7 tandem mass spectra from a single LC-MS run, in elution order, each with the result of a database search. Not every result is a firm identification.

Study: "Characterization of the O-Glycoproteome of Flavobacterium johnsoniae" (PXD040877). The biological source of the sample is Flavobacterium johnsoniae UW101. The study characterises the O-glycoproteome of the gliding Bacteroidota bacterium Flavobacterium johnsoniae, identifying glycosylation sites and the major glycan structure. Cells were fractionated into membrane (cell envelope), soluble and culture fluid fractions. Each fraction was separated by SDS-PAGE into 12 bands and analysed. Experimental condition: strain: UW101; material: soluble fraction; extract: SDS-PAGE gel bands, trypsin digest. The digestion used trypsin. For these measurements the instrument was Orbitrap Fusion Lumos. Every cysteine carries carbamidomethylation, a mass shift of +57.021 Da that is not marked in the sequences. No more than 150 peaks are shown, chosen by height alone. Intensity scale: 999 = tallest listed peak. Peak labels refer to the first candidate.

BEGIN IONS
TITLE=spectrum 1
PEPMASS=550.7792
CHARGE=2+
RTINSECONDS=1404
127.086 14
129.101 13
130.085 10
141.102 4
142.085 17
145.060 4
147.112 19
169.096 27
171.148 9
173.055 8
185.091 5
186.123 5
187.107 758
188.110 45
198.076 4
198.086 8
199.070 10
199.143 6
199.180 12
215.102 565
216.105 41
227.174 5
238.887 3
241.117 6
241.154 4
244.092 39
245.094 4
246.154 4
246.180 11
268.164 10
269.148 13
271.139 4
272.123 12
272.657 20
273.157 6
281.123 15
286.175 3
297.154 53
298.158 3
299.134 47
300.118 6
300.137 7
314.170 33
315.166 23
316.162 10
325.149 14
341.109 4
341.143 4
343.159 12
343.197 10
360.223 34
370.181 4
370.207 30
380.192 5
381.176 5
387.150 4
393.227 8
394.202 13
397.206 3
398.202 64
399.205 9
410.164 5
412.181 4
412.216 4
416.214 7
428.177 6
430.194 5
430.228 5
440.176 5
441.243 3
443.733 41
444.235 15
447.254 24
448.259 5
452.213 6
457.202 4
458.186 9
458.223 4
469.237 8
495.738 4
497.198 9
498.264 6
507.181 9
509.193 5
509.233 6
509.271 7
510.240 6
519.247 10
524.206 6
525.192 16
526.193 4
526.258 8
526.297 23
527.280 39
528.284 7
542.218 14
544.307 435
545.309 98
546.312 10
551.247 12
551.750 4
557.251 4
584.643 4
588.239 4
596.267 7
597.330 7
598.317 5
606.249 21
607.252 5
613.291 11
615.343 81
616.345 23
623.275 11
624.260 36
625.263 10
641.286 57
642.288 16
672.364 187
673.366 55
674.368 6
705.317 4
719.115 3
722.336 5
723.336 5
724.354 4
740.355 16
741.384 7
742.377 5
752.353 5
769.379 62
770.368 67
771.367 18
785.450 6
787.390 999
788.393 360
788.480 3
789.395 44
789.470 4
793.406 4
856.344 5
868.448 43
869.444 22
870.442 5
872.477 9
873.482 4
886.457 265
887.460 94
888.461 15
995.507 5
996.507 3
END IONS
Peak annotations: y1 = 147.112, y2 = 246.180, y3 = 360.223, y4 = 447.254, y5 = 544.307, y5++ = 272.657, y6 = 615.343, y7 = 672.364, y8 = 787.390, y8++ = 394.202, y9 = 886.457, y9++ = 443.733, b2 = 215.102, b3 = 314.170, b6 = 557.251, y1-H2O = 129.101, y1-NH3 = 130.085, y3-NH3 = 343.197, y4-NH3 = 430.228, y5-H2O = 526.297, y5-NH3 = 527.280, y6-H2O = 597.330, y6-NH3 = 598.317, y8-H2O = 769.379, y8-NH3 = 770.368, y9-H2O = 868.448, a2 = 187.107, a3 = 286.175, int(AP-CO) = 141.102, int(DG-CO) = 145.060, int(AP) = 169.096, int(VV-CO) = 171.148, int(DG) = 173.055, int(PS) = 185.091, int(VV) = 199.143, int(DGA) = 244.092, int(VDG) = 272.123, int(PSN-H2O) = 281.123, int(PSN) = 299.134, int(DGAP) = 341.143, int(VDGA) = 343.159, int(PSNV) = 398.202, a2 isotope = 188.110, b2 isotope = 216.105, int(DGA) isotope = 245.094, y5++ isotope = 273.157, int(PSN) isotope = 300.137, int(PSNV) isotope = 399.205, y9++ isotope = 444.235, y4 isotope = 448.259, y5-NH3 isotope = 528.284, y5 isotope = 545.309, y5 2nd isotope = 546.312, y6 isotope = 616.345, y7 isotope = 673.366, y7 2nd isotope = 674.368, y8-NH3 isotope = 771.367, y8 isotope = 788.393, y8 2nd isotope = 789.395, y9-H2O isotope = 869.444, y9-H2O 2nd isotope = 870.442, y9 isotope = 887.460, y9 2nd isotope = 888.461
Best match: DVVDGAPSNVK
Match probability: 99%
Lower-ranked matches: n/a
PTMs: none | Elemental formula: C46H77N13O18 | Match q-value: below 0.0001 | Taxon: Flavobacterium johnsoniae | Order taken from the database: D1-V2

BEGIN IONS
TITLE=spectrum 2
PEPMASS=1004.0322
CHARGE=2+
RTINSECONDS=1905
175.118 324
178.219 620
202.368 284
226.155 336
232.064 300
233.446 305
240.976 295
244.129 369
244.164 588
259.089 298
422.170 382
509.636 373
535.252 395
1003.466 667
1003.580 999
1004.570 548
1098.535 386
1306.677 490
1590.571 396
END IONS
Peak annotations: y3 = 422.170, y4 = 535.252, y10 = 1098.535, b2 = 226.155, y2-H2O = 244.129, y12-H2O = 1306.677
Best match: KPETNLLIAGINAHICDK
Match probability: 60%
Lower-ranked matches: something unlisted - 40%

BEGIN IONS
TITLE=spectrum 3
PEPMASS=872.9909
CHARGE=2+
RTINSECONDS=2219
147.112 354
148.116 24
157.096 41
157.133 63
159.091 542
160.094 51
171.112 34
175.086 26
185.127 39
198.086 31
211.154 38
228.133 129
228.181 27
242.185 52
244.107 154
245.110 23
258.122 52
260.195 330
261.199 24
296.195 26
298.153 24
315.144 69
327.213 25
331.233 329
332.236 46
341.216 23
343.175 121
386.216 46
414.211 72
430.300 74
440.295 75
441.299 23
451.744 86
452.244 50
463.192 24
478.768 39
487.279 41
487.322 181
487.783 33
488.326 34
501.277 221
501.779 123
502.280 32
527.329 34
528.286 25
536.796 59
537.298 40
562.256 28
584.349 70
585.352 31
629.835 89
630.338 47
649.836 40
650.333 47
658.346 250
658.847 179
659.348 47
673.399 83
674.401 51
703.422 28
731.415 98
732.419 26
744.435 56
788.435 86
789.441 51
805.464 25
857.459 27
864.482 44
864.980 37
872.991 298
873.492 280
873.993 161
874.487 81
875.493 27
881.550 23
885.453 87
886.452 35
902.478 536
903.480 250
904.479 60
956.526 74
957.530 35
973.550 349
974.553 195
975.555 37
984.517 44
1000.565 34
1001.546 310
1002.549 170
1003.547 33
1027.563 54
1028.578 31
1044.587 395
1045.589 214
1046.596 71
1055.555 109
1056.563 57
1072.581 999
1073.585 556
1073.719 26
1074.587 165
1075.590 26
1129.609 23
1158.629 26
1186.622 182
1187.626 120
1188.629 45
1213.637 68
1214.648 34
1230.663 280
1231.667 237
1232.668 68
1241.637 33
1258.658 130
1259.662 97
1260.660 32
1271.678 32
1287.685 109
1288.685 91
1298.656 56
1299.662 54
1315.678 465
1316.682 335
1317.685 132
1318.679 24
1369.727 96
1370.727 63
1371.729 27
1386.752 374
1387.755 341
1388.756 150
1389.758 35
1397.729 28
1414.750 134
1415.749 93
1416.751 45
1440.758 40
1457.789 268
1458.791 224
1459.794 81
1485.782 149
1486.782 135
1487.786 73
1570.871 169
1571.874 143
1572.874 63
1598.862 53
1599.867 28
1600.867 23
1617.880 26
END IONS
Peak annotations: y1 = 147.112, y2 = 260.195, y3 = 331.233, y4 = 430.300, y5 = 487.322, y6 = 673.399, y7 = 744.435, b3 = 327.213, b4 = 440.295, b5 = 527.329, b6 = 584.349, b7 = 731.415, b8 = 788.435, b9 = 902.478, b9++ = 451.744, b10 = 1001.546, b10++ = 501.277, b11 = 1072.581, b11++ = 536.796, b12 = 1258.658, b12++ = 629.835, b13 = 1315.678, b13++ = 658.346, b14 = 1414.750, b15 = 1485.782, b16 = 1598.862, y2-H2O = 242.185, y13-H2O = 1287.685, y16-H2O = 1570.871, b9-NH3 = 885.453, b10-NH3 = 984.517, b11-NH3 = 1055.555, b11-NH3++ = 528.286, b12-NH3 = 1241.637, b13-NH3 = 1298.656, b13-NH3++ = 649.836, b14-NH3 = 1397.729, a2 = 228.181, a7 = 703.422, a9 = 874.487, a10 = 973.550, a11 = 1044.587, a12 = 1230.663, a14 = 1386.752, a15 = 1457.789, parent-NH3++ = 864.482, parent++ = 872.991, int(GV) = 157.096, int(AI-CO) = 157.133, int(VA) = 171.112, int(AI) = 185.127, int(GVA) = 228.133, int(WG) = 244.107, int(AW) = 258.122, int(AWG) = 315.144, int(GVAL) = 341.216, int(WGV) = 343.175, int(VAWG) = 414.211, imm. W = 159.091, y1 isotope = 148.116, imm. W isotope = 160.094, int(WG) isotope = 245.110, y2 isotope = 261.199, y3 isotope = 332.236, b4 isotope = 441.299, b9++ isotope = 452.244, y5 isotope = 488.326, b10++ isotope = 501.779, b10++ 2nd isotope = 502.280, b11++ isotope = 537.298, b6 isotope = 585.352, b12++ isotope = 630.338, b13-NH3++ isotope = 650.333, b13++ isotope = 658.847, b13++ 2nd isotope = 659.348, y6 isotope = 674.401, b7 isotope = 732.419, b8 isotope = 789.441, parent-NH3++ isotope = 864.980, parent++ isotope = 873.492, parent++ 2nd isotope = 873.993, a9 isotope = 875.493, b9-NH3 isotope = 886.452, b9 isotope = 903.480, b9 2nd isotope = 904.479, a10 isotope = 974.553, a10 2nd isotope = 975.555, b10 isotope = 1002.549, b10 2nd isotope = 1003.547, a11 isotope = 1045.589, a11 2nd isotope = 1046.596, b11-NH3 isotope = 1056.563, b11 isotope = 1073.585, b11 2nd isotope = 1074.587, b11 3rd isotope = 1075.590, a12 isotope = 1231.667, a12 2nd isotope = 1232.668, b12 isotope = 1259.662, b12 2nd isotope = 1260.660, y13-H2O isotope = 1288.685, b13-NH3 isotope = 1299.662, b13 isotope = 1316.682, b13 2nd isotope = 1317.685, b13 3rd isotope = 1318.679, a14 isotope = 1387.755, a14 2nd isotope = 1388.756, a14 3rd isotope = 1389.758, b14 isotope = 1415.749, b14 2nd isotope = 1416.751, a15 isotope = 1458.791, a15 2nd isotope = 1459.794, b15 isotope = 1486.782, b15 2nd isotope = 1487.786, y16-H2O isotope = 1571.874, y16-H2O 2nd isotope = 1572.874, b16 isotope = 1599.867, b16 2nd isotope = 1600.867
Best match: RVAISGFGNVAWGVALK
Match probability: 99%
Lower-ranked matches: n/a
PTMs: none | Elemental formula: C81H129N23O20 | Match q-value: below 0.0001 | Taxon: Flavobacterium johnsoniae | Order taken from the database: R1-A3

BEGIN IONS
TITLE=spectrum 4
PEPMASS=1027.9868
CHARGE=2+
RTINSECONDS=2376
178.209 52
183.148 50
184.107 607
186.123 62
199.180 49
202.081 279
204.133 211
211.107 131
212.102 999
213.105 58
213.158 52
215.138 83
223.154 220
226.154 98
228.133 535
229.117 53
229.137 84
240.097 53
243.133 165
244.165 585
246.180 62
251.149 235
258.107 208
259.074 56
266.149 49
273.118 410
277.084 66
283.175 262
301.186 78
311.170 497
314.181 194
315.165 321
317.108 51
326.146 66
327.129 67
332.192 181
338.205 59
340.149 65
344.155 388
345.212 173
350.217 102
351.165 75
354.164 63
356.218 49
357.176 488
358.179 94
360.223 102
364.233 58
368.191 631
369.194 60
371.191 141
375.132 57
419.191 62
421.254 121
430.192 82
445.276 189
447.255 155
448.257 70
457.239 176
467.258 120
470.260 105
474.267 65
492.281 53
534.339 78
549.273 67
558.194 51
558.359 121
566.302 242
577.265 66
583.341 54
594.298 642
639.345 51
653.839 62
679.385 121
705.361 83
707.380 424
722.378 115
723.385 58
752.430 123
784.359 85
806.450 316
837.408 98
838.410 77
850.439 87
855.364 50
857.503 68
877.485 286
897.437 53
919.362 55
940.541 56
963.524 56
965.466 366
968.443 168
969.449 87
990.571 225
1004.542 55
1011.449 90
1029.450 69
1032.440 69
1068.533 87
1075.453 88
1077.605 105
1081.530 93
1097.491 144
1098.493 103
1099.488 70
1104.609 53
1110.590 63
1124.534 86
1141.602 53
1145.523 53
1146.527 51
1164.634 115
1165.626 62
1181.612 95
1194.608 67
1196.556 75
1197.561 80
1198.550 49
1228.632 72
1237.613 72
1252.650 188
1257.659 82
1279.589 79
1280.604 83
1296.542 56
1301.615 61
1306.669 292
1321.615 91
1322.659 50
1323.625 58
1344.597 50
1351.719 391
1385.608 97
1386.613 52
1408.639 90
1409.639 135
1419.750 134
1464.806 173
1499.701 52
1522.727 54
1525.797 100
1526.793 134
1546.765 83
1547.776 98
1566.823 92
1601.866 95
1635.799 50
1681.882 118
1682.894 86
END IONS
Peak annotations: y2 = 246.180, y3 = 360.223, y4 = 447.255, y6 = 722.378, y7 = 837.408, y8 = 968.443, y9 = 1097.491, y10 = 1196.556, b2 = 228.133, b3 = 357.176, b4 = 470.260, b5 = 583.341, y11-CH4SO = 1279.589, y12-CH4SO = 1408.639, y13-H2O++ = 784.359, b2-NH3 = 211.107, b3-NH3 = 340.149, b2 isotope = 229.137, b3 isotope = 358.179, y4 isotope = 448.257, y6 isotope = 723.385, y7 isotope = 838.410, y8 isotope = 969.449, y9 isotope = 1098.493, y9 2nd isotope = 1099.488, y10 isotope = 1197.561, y11-CH4SO isotope = 1280.604, y12-CH4SO isotope = 1409.639
Best match: VQELLEM[+15.9949]VEMDQFSNVK
Match probability: 90%
Lower-ranked matches: n/a
PTMs: oxidation on M7 | Elemental formula: C88H143N21O31S2 | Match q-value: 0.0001 | Taxon: Flavobacterium johnsoniae | Order taken from the database: V1-Q2, E6-M7, Q12-F13, V16-K17

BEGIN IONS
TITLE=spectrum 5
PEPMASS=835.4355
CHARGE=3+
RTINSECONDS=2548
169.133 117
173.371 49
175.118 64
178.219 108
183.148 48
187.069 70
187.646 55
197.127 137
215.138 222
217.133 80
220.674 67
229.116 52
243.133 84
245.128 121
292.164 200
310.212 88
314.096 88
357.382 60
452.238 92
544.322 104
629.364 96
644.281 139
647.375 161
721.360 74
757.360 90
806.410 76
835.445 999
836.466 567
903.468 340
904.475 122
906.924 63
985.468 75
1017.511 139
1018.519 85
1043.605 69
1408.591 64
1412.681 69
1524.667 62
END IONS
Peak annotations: y4 = 544.322, y6 = 806.410, y7 = 903.468, y7++ = 452.238, y8 = 1017.511, b2 = 243.133, b5 = 647.375, b9 = 1043.605, b5-H2O = 629.364, a2 = 215.138, int(PV-CO) = 169.133, int(PV) = 197.127, int(PF-CO) = 217.133, int(PF) = 245.128, int(YK) = 292.164, int(LPV) = 310.212, int(PFDHF) = 644.281, int(PFDHFI) = 757.360, y7 isotope = 904.475, y8 isotope = 1018.519
Best match: EIYKLPVLSDESLNPFDHFIK
Match probability: 90%
Lower-ranked matches: n/a
PTMs: none | Elemental formula: C118H178N26O34 | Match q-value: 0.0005 | Taxon: Flavobacterium johnsoniae | Order taken from the database: E1-I2, Y3-L5, P6-S9, D10-L13, F16-D17, H18-K21

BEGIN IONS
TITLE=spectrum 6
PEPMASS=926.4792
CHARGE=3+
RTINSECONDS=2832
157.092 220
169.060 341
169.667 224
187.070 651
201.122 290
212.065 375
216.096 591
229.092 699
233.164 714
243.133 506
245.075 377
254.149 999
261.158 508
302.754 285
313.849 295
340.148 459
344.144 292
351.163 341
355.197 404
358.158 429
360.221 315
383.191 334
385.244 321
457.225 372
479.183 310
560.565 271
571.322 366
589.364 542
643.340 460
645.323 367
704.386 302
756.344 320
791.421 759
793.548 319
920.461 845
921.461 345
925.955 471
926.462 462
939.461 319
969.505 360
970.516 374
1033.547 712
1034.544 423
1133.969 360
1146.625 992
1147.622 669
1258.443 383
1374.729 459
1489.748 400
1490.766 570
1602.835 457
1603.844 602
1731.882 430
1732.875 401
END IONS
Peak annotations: y3 = 360.221, y5 = 589.364, y6 = 704.386, y7 = 791.421, y8 = 920.461, y9 = 1033.547, y10 = 1146.625, y12 = 1374.729, y13 = 1489.748, y14 = 1602.835, y15 = 1731.882, b2 = 187.070, b2-H2O = 169.060, int(EID-H2O) = 340.148, int(DEV) = 344.144, int(EID) = 358.158, int(IDEV) = 457.225, y8 isotope = 921.461, y9 isotope = 1034.544, y10 isotope = 1147.622, y14 isotope = 1603.844, y15 isotope = 1732.875
Best match: EGISQGTLFIEIDEVLLESDKTNVK
Match probability: 99%
Lower-ranked matches: n/a
PTMs: none | Elemental formula: C122H201N29O44 | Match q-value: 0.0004 | Taxon: Flavobacterium johnsoniae | Order taken from the database: E1-G2, I3-I10, E14-V15, K21-T22, N23-K25

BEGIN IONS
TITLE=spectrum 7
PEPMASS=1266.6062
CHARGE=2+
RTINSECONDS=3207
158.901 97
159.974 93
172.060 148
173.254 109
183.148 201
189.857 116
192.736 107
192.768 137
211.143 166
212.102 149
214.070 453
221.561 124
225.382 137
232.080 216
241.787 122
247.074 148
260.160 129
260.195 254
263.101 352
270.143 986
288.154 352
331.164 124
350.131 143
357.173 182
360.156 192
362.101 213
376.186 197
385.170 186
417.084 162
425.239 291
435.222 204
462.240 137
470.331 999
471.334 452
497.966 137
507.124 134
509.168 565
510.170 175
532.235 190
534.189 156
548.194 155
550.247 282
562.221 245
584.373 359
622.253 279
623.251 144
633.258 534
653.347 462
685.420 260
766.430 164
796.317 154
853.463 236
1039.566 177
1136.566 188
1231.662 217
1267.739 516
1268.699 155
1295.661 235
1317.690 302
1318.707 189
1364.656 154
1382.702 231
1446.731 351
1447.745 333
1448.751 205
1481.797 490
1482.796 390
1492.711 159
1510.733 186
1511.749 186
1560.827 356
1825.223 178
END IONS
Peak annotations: y2 = 260.195, y4 = 470.331, y5 = 584.373, y6 = 685.420, y13 = 1510.733, b3 = 288.154, b4 = 435.222, b5 = 550.247, b7 = 796.317, y12-CH4SO = 1317.690, y13-CH4SO = 1446.731, b3-H2O = 270.143, b5-H2O = 532.235, a3 = 260.160, int(SFD) = 350.131, int(MDL) = 360.156, int(DMD) = 362.101, int(IFD) = 376.186, int(FDMD) = 509.168, y4 isotope = 471.334, int(FDMD) isotope = 510.170, y13-CH4SO isotope = 1447.745, y13-CH4SO 2nd isotope = 1448.751, y13 isotope = 1511.749
Best match: SSIFDMDLIESSFDLM[+15.9949]TNPLLK
Match probability: 90%
Lower-ranked matches: n/a
PTMs: oxidation on M16 | Elemental formula: C112H178N24O38S2 | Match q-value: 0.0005 | Taxon: Flavobacterium johnsoniae | Order taken from the database: S1-I3, M6-D7, E10-M16, P19-L20, L21-K22